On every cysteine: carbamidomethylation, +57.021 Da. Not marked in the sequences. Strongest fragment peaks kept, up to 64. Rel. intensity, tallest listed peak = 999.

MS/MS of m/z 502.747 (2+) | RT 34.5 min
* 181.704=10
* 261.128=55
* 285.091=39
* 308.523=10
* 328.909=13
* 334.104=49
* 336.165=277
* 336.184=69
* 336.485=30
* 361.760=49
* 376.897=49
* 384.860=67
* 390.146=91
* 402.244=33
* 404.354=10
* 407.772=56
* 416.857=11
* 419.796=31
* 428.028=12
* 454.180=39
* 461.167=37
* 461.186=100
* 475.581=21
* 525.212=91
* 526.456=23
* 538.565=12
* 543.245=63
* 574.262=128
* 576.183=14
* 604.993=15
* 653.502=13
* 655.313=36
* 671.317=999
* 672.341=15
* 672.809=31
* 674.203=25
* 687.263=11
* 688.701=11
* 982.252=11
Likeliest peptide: YGIPLAY[+79.9663]K
Estimated confidence: high, 99%
Lower-ranked matches: nothing close
Molecular formula: C46H70N9O14P
Monoisotopic mass: 1003.4780 Da
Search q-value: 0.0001
Protein's organism: Homo sapiens
Fragment ions: {"336.165": "y5^2+", "390.146": "y2", "461.186": "y3", "525.212": "internal PLAY[+79.9663]", "574.262": "y4", "671.317": "y5"}

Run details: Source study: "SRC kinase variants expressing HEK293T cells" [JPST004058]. The sample was prepared from Homo sapiens. Experimental condition: strain: HEK293T; material: cell lysate; extract: TiO2 phosphopeptide enrichment. Protease for the digest: trypsin.